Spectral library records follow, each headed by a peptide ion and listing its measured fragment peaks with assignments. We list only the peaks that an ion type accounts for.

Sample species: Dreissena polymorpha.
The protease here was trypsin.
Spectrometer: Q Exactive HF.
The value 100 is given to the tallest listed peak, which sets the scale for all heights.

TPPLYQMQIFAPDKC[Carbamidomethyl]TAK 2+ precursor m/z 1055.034
171.113 [82] "a2"
183.150 [10] "int(PL-CO)"
199.107 [54] "b2"
211.144 [14] "int(PL)"
244.128 [14] "int(DK)"
278.149 [10] "b3-H2O"
296.159 [23] "b3"
308.197 [9] "int(PPL)"
341.182 [15] "int(PDK)"
381.248 [8] "a4"
409.243 [30] "b4"
471.260 [23] "int(PPLY)"
479.230 [26] "y4"
554.296 [9] "b5-H2O"
572.308 [28] "b5"
599.314 [11] "int(PPLYQ)"
607.325 [52] "y5"
682.358 [9] "b6-H2O"
700.364 [13] "b6"
769.368 [9] "y13++"
819.405 [100] "y7"
831.410 [12] "b7"
890.441 [65] "y8"
959.465 [9] "b8"
1004.503 [56] "y17++"
1037.516 [74] "y9"
1046.010 [38] "p-H2O++"
1072.535 [13] "b9"
1150.587 [45] "y10"
1261.620 [25] "y11-NH3"
1278.656 [14] "y11"
1409.694 [49] "y12"
1520.732 [11] "y13-NH3"
1537.741 [25] "y13"
1700.814 [29] "y14"
1813.907 [11] "y15"
1910.945 [56] "y16"
Confidence: secure

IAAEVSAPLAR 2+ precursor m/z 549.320
84.045 [5] "Imm-E-H2O"
86.097 [100] "Imm-L/I"
102.055 [9] "Imm-E"
112.088 [2] "Imm-R-NH3"
115.087 [4] "int(AA-CO)"
143.082 [4] "int(AA)"
157.133 [26] "a2"
158.092 [3] "y1-NH3"
159.112 [20] "int(VS-CO)"
173.093 [8] "int(AE-CO)"
175.119 [21] "y1"
185.128 [35] "b2"
187.108 [8] "int(VS)"
201.087 [13] "int(AE)"
211.145 [4] "int(PL)"
240.134 [7] "int(VSA-H2O)"
256.166 [12] "b3"
258.145 [3] "int(VSA)"
272.124 [12] "int(AAE)"
300.157 [3] "int(AEV)"
357.216 [5] "y7++"
371.191 [3] "int(AAEV)"
385.206 [3] "b4"
456.290 [17] "y4"
527.330 [12] "y5"
614.363 [48] "y6"
713.435 [32] "y7"
842.477 [17] "y8"
913.511 [30] "y9"
984.543 [11] "y10"
Confidence: secure

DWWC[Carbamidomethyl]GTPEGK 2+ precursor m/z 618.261
88.040 [4] "a1"
129.102 [20] "y1-H2O"
130.086 [2] "y1-NH3"
133.043 [2] "Imm-C(cam)"
147.113 [7] "y1"
159.092 [100] "Imm-W"
186.124 [7] "y2-H2O"
199.108 [7] "int(TP)"
204.134 [38] "y2"
218.058 [1] "int(C[Carbamidomethyl]G)"
227.103 [10] "int(PE)"
274.118 [84] "a2"
284.098 [20] "b2-H2O"
302.112 [44] "b2"
315.166 [6] "y3-H2O"
333.175 [4] "y3"
347.116 [6] "int(WC[Carbamidomethyl])"
412.219 [12] "y4-H2O"
430.229 [97] "y4"
459.195 [8] "y8-NH3++"
488.185 [2] "b3"
513.268 [4] "y5-H2O"
531.277 [8] "y5"
570.289 [12] "y6-H2O"
588.298 [33] "y6"
730.319 [7] "y7-H2O"
731.307 [9] "y7-NH3"
748.329 [50] "y7"
916.397 [6] "y8-H2O"
934.404 [33] "y8"
Confidence: secure

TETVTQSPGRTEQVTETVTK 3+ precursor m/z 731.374
167.080 [3] "int(SP-H2O)"
173.128 [36] "int(TV-CO)"
183.113 [4] "int(TV-H2O)"
185.092 [26] "int(SP)"
201.123 [31] "int(TV)"
203.103 [92] "a2"
213.086 [15] "b2-H2O"
230.114 [19] "int(TQ)"
230.149 [6] "y2-H2O"
231.097 [100] "b2"
248.161 [60] "y2"
284.161 [11] "int(TVT-H2O)"
302.170 [12] "int(TVT)"
314.135 [69] "b3-H2O"
317.145 [4] "int(TQS)"
332.145 [41] "b3"
347.229 [18] "y3"
413.203 [20] "b4-H2O"
448.279 [20] "y4"
514.249 [4] "b5-H2O"
678.363 [18] "y6"
699.339 [4] "b13-H2O++"
699.841 [4] "b13-H2O++ M+1"
723.383 [26] "y13++"
758.388 [13] "y14-NH3++"
766.898 [38] "y14++"
830.922 [12] "y15++"
831.431 [17] "y15++ M+1"
881.453 [52] "y16++"
930.985 [15] "y17++"
973.005 [10] "y18-NH3++"
981.513 [33] "y18++"
1615.790 [5] "b15"
Confidence: secure

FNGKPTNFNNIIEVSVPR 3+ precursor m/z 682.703
171.113 [5] "int(PT-CO)"
175.119 [24] "y1"
186.123 [9] "y3++"
197.128 [7] "int(VP)"
199.108 [3] "int(PT)"
201.123 [38] "int(EV-CO)"
215.139 [19] "int(IE-CO)"
229.118 [19] "int(EV)"
234.124 [3] "a2"
243.134 [11] "int(IE)"
245.092 [6] "b2-NH3"
255.145 [23] "y2-NH3"
262.118 [20] "b2"
272.171 [21] "y2"
371.239 [5] "y3"
429.223 [5] "b4-H2O"
430.211 [3] "b4-NH3"
458.273 [25] "y4"
557.340 [40] "y5"
559.260 [5] "b10-NH3++"
574.263 [6] "int(PTNFN)"
668.370 [9] "y6-H2O"
686.384 [63] "y6"
742.352 [8] "b7-NH3"
759.387 [10] "b7"
799.468 [100] "y7"
906.446 [3] "b8"
912.565 [11] "y8"
1020.480 [3] "b9"
1026.598 [7] "y9"
1134.538 [10] "b10"
Confidence: probable

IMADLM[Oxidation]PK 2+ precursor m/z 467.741
70.066 [7] "Imm-P"
84.081 [4] "Imm-K-NH3"
86.097 [100] "Imm-L/I"
104.053 [13] "Imm-M"
129.102 [8] "y1-H2O"
147.113 [5] "y1"
175.091 [3] "int(MA-CO)"
203.086 [1] "int(MA)"
217.137 [55] "a2"
226.154 [7] "y2-H2O"
244.165 [41] "y2"
245.131 [9] "b2"
300.154 [13] "int(ADL)"
318.112 [2] "int(MAD)"
327.202 [5] "y3-CH4SO"
376.154 [1] "int(DLM[Oxidation])"
391.199 [5] "y3"
431.198 [2] "b4"
440.286 [6] "y4-CH4SO"
447.190 [5] "int(ADLM[Oxidation])"
504.283 [11] "y4"
555.313 [3] "y5-CH4SO"
619.311 [6] "y5"
626.351 [27] "y6-CH4SO"
690.348 [19] "y6"
757.391 [8] "y7-CH4SO"
821.393 [7] "y7"
Confidence: secure